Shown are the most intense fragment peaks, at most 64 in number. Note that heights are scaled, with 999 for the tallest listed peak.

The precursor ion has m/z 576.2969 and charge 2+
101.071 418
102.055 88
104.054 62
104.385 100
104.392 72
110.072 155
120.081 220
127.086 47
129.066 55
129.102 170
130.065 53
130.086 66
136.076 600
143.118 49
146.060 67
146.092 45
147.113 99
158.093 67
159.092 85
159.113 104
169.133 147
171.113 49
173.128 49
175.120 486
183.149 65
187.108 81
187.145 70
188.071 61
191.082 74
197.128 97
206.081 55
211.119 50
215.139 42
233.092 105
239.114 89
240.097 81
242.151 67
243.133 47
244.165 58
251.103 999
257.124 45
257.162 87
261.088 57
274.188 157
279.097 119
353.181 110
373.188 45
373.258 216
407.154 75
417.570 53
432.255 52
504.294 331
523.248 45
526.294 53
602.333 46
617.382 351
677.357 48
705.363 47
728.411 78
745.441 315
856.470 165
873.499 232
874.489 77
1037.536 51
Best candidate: DYQQLMVVR
Confidence in the match: 0.99
Calculated monoisotopic mass: 1150.5805 Da
Precursor mass error: -1.1 ppm
Matched intensity: 60%
Bond coverage: 7 of 8
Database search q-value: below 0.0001
Protein match: Pantothenate synthetase (panC, Q7WF42)
Location: 148-156
Precursor neutral mass: 1150.579 Da
Interpreted peaks:
101.071 418 Q immonium
102.055 88 none
104.054 62 M immonium
104.385 100 none
104.392 72 none
110.072 155 none
120.081 220 none
127.086 47 none
129.066 55 none
129.102 170 none
130.065 53 none
130.086 66 none
136.076 600 Y immonium
143.118 49 none
146.060 67 none
146.092 45 none
147.113 99 none
158.093 67 y_1-NH3
159.092 85 none
159.113 104 none
169.133 147 none
171.113 49 none
173.128 49 none
175.120 486 y_1
183.149 65 none
187.108 81 none
187.145 70 none
188.071 61 none
191.082 74 none
197.128 97 none
206.081 55 none
211.119 50 none
215.139 42 none
233.092 105 none
239.114 89 none
240.097 81 none
242.151 67 internal QL
243.133 47 none
244.165 58 none
251.103 999 a_2
257.124 45 internal QQ
257.162 87 y_2-NH3
261.088 57 b_2-H2O
274.188 157 y_2
279.097 119 b_2
353.181 110 none
373.188 45 internal QLM
373.258 216 y_3
407.154 75 b_3
417.570 53 none
432.255 52 none
504.294 331 y_4
523.248 45 none
526.294 53 none
602.333 46 none
617.382 351 y_5
677.357 48 none
705.363 47 none
728.411 78 y_6-NH3
745.441 315 y_6
856.470 165 y_7-NH3
873.499 232 y_7
874.489 77 none
1037.536 51 none

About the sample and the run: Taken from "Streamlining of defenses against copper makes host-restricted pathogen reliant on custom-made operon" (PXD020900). Taxonomy: Bordetella bronchiseptica. Proteins were digested with trypsin. The mass spectrometer was Q Exactive.